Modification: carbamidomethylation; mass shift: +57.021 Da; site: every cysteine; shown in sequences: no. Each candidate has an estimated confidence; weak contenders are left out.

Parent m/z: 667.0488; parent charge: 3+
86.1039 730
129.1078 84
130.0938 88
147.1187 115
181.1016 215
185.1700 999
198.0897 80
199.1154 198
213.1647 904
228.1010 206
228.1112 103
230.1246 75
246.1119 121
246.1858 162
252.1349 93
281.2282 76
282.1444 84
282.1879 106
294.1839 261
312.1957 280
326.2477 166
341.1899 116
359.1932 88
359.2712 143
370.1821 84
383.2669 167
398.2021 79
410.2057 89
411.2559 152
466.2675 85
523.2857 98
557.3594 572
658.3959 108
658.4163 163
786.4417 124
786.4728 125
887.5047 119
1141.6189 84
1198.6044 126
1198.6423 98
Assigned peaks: 185.1700 = a2, 213.1647 = b2, 228.1010 = int(STG-H2O), 246.1119 = int(STG), 246.1858 = y2, 294.1839 = int(PTI-H2O), 312.1957 = int(PTI), 326.2477 = b3, 359.1932 = int(STGL), 359.2712 = y3, 411.2559 = int(PTIV), 523.2857 = y11++, 557.3594 = y5, 658.4163 = y6, 786.4728 = y8, 887.5047 = y9, 1141.6189 = y13-H2O, 1198.6423 = y14-H2O
Sequence: LVIVSTGLGGGTGTGATPTIVK (0.90)
PTMs: none
Bond coverage: 9 of 21
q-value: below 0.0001
Organism: Helicobacter pylori
Observed mass: 1998.125 Da

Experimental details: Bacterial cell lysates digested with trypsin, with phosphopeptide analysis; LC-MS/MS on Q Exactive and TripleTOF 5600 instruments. Recorded for this sample: organism: Helicobacter pylori. Cleaved with trypsin.